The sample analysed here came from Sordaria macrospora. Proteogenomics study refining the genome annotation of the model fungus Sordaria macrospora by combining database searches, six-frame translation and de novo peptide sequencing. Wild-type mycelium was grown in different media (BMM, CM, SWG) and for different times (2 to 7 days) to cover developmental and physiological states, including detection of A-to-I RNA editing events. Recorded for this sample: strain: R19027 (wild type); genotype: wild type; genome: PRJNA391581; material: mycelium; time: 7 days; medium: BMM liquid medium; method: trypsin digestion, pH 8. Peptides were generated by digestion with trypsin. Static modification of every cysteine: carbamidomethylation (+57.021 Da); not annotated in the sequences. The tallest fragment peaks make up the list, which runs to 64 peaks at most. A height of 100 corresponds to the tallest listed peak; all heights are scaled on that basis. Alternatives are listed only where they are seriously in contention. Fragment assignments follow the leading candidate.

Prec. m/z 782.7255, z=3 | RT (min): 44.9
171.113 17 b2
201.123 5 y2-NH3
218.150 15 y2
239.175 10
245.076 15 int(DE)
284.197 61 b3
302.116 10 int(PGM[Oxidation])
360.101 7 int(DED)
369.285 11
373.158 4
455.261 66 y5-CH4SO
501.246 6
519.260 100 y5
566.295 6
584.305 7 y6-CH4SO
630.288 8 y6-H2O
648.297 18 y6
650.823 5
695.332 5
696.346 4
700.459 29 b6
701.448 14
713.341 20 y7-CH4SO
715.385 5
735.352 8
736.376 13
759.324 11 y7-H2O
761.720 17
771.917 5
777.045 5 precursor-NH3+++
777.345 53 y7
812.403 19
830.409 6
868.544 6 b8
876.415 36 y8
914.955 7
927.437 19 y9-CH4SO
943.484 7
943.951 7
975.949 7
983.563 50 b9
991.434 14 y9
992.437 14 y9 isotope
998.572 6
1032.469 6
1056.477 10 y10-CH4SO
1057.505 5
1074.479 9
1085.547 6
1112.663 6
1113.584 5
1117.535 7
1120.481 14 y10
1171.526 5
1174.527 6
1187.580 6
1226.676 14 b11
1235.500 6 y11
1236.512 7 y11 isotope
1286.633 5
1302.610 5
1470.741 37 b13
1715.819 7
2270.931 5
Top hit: LGLLFRPADKDEDVEEPGM[Oxidation]AK (confident, 99%)
Modifications: oxidation on M19 | Molecular formula: C102H164N26O35S | Calculated mass: 2345.1573 Da | Share of listed intensity explained: 72% | Cleavages seen: 13 of 20 | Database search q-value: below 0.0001 | From protein: Heterokaryon incompatibility domain-containing protein (SMACR_08522, A0A8S8ZHQ2) | Organism: Sordaria macrospora | Measured neutral mass: 2345.155 Da | Residues the ladder does not order: L1-G2, L4-R6, P7-A8, P17-M19, A20-K21